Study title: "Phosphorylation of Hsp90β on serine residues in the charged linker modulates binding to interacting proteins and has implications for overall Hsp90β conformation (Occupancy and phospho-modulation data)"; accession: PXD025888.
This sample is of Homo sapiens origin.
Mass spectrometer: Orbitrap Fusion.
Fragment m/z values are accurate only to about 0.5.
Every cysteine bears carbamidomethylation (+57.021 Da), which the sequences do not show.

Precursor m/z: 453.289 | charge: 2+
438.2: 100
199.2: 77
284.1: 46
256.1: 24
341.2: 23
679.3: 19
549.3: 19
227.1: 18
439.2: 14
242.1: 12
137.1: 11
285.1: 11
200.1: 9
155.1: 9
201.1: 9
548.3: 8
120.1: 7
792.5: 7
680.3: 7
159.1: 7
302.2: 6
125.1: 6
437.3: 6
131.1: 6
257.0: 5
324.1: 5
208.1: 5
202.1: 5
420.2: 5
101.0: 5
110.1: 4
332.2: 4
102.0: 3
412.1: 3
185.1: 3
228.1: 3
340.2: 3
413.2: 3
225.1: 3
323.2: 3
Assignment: LILQPWK(+8) [0.99]
PTMs: a heavy SILAC label on K7
Chemical formula: C39[13C]6H72N8[15N]2O9
Calculated monoisotopic mass: 904.5626 Da
Bonds covered: 6 of 6
Taxon: Homo sapiens
Neutral mass: 904.563 Da
Stretches of unproven order: none
Peaks accounted for:
  137.1 y1-H2O
  155.1 y1
  159.1 imm. W
  199.2 a2
  227.1 b2
  284.1 y4²⁺
  324.1 y2-NH3
  340.2 b3
  341.2 y2
  420.2 y3-H2O
  438.2 y3
  439.2 y3 isotope
  548.3 b5-NH3
  549.3 y4-NH3
  679.3 y5
  680.3 y5 isotope
  792.5 y6